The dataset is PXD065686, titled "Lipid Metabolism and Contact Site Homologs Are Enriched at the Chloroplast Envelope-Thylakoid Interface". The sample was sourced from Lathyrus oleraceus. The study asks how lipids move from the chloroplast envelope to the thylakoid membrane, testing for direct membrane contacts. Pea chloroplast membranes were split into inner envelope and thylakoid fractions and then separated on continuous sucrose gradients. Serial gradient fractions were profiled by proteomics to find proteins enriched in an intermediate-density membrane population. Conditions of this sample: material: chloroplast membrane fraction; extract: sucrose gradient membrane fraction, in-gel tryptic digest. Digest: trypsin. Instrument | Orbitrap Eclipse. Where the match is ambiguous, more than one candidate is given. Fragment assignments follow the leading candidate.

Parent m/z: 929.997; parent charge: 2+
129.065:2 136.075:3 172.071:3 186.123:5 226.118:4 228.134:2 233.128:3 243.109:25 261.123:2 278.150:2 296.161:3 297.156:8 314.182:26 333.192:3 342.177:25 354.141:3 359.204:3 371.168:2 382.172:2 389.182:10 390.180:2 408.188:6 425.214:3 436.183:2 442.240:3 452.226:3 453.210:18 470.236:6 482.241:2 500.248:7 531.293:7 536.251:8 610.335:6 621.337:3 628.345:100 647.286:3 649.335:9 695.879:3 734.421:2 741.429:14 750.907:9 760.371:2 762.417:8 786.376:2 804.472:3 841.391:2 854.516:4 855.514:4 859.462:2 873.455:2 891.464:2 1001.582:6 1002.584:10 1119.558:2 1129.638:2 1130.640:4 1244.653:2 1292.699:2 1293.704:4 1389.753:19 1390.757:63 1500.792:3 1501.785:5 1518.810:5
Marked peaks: 333.192 is y2+ +WK | 531.293 is y4+ +PT | 628.345 is y5+ +P | 741.429 is y6+ +L | 854.516 is y7+ +I | 1001.582 is y8+ +F | 1129.638 is y9+ +Q | 1292.699 is y10+ +Y | 1389.753 is y11+ +P | 129.065 is b2+ +AG | 243.109 is b3+ +N | 342.177 is b4+ +V | 470.236 is b5+ +Q | 610.335 is y5-H2O+ | 1500.792 is y12-NH3+ | 452.226 is b5-H2O+ | 453.210 is b5-NH3+ | 841.391 is b8-NH3+ | 314.182 is a4+ | 442.240 is a5+ | 172.071 is internal-GN | 226.118 is internal-QP | 228.134 is internal-VQ | 233.128 is internal-PY-CO | 261.123 is internal-PY | 278.150 is internal-PPT-H2O | 296.161 is internal-PPT | 389.182 is internal-QPY | 482.241 is internal-PPTW | 536.251 is internal-PYQF | 649.335 is internal-PYQFI | 762.417 is internal-PYQFIL | 136.075 is imm Y | 855.514 is y7+ isotope | 1501.785 is y12-NH3+ isotope
Peptide: AGNVQPYQFILPPTWK
Confidence: confident
Mods: none
Calculated mass: 1857.9778 Da
Protein: PsbP domain-containing protein 6 (KIW84_032724, A0A9D4XYQ7)
Protein positions: 102-117
Order not fixed by the main ion series: A1-G2, P13-T14, W15-K16